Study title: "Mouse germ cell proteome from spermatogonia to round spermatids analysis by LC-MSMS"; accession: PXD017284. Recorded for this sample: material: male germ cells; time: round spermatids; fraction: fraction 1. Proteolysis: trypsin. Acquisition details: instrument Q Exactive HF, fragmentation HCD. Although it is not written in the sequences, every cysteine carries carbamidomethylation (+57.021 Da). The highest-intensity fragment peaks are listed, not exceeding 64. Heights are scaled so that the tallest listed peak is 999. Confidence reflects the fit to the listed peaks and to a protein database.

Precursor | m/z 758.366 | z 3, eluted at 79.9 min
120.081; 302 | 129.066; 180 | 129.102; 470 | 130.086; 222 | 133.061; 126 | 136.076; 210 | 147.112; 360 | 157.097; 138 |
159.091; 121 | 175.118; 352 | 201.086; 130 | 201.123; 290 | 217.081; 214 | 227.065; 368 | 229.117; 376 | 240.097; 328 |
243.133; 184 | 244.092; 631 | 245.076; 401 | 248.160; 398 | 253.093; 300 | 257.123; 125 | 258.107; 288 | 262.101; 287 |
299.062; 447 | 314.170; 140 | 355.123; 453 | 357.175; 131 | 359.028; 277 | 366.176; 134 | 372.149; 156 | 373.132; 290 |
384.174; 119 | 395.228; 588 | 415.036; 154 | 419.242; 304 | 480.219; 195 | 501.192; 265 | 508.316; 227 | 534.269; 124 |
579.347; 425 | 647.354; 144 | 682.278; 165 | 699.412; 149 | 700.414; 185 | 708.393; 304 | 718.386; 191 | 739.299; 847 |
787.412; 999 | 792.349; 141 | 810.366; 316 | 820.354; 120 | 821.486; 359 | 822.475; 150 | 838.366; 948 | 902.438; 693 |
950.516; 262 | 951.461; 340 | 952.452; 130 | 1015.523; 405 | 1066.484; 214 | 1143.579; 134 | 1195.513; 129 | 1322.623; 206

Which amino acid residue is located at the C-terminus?
Lysine, symbol K.

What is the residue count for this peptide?
20 residues long.

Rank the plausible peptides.
  HDINSDGVLDEQELEALFTK [very high, 99%]

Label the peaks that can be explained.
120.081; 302 immonium F | 129.066; 180 ? | 129.102; 470 y1-H2O | 130.086; 222 y1-NH3 | 133.061; 126 ? | 136.076; 210 ? | 147.112; 360 y1 | 157.097; 138 internal-GV |
159.091; 121 ? | 175.118; 352 ? | 201.086; 130 internal-EA | 201.123; 290 internal-DI-CO | 217.081; 214 internal-DE-CO | 227.065; 368 internal-DE-H2O | 229.117; 376 internal-DI | 240.097; 328 internal-EQ-H2O |
243.133; 184 internal-EL | 244.092; 631 ? | 245.076; 401 internal-DE | 248.160; 398 y2 | 253.093; 300 b2 | 257.123; 125 ? | 258.107; 288 internal-EQ | 262.101; 287 ? |
299.062; 447 ? | 314.170; 140 internal-LEA | 355.123; 453 internal-DEQ-H2O | 357.175; 131 ? | 359.028; 277 ? | 366.176; 134 b3 | 372.149; 156 ? | 373.132; 290 internal-DEQ |
384.174; 119 ? | 395.228; 588 y3 | 415.036; 154 ? | 419.242; 304 ? | 480.219; 195 b4 | 501.192; 265 ? | 508.316; 227 y4 | 534.269; 124 ? |
579.347; 425 y5 | 647.354; 144 ? | 682.278; 165 b6 | 699.412; 149 ? | 700.414; 185 ? | 708.393; 304 y6 | 718.386; 191 ? | 739.299; 847 b7 |
787.412; 999 y14-H2O++ | 792.349; 141 ? | 810.366; 316 ? | 820.354; 120 b8-H2O | 821.486; 359 ? | 822.475; 150 ? | 838.366; 948 b8 | 902.438; 693 ? |
950.516; 262 y8 | 951.461; 340 ? | 952.452; 130 ? | 1015.523; 405 ? | 1066.484; 214 b10 | 1143.579; 134 ? | 1195.513; 129 b11 | 1322.623; 206 ?